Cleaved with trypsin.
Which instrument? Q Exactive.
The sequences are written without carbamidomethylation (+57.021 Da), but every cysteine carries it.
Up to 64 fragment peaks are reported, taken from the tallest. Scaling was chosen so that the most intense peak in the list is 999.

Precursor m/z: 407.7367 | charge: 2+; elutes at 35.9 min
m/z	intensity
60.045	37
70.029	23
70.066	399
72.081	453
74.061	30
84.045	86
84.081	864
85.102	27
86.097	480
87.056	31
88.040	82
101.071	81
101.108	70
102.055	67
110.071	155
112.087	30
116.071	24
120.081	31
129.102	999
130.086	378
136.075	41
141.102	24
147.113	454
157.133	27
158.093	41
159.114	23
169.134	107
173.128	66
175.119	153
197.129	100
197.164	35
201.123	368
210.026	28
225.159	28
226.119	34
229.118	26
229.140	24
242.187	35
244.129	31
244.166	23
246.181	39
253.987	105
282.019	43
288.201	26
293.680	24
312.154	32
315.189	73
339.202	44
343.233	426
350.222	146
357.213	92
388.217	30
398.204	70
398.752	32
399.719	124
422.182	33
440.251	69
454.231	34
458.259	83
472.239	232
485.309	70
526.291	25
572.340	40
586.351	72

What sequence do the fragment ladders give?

Precursor (2+) at m/z 407.7367: neutral mass 813.459 Da.

y-ion series, C-terminus onward, starting at 19.018 (water plus a proton):
y1 147.113: +128.095 = K
y2 246.181: +99.068 = V
y3 343.233: +97.052 = P
y4 458.259: +115.026 = D
y5 586.351: +128.092 = K
Delta mass, final y ion to intact peptide (MH+): 228.12 = a gap that fits D + L/I, or E + V (order open)

b ions: N-terminus first, starting mass one proton (1.007):
b2 229.118: +228.111 = a gap that fits D + L/I, or E + V, or M + P (order open)
b3 357.213: +128.095 = K
b4 472.239: +115.026 = D
Interval from the last b ion to the full peptide (MH+ less H2O): 324.22 = a stretch of undetermined residues

Reading, N- to C-terminus: (228.111 Da)KDPVK (unresolved stretches are given as masses).

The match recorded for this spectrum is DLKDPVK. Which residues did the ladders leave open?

DL weighs 228.111, for the gap of 228.111.
Peptide mass: 813.460 Da (calculated).

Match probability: 99%
Fragment annotation:
- 70.066: imm P
- 72.081: imm V
- 84.081: imm K-NH3
- 86.097: imm L/I
- 88.040: a1
- 101.108: imm K
- 129.102: y1-H2O
- 130.086: y1-NH3
- 147.113: y1
- 169.134: int(PV-CO)
- 197.129: int(PV)
- 201.123: a2
- 229.118: b2
- 242.187: int(LK)
- 244.129: int(KD)
- 246.181: y2
- 293.680: y5^2
- 312.154: int(DPV)
- 339.202: b3-H2O
- 343.233: y3
- 350.222: y6^2
- 357.213: b3
- 440.251: y4-H2O
- 454.231: b4-H2O
- 458.259: y4
- 472.239: b4
- 586.351: y5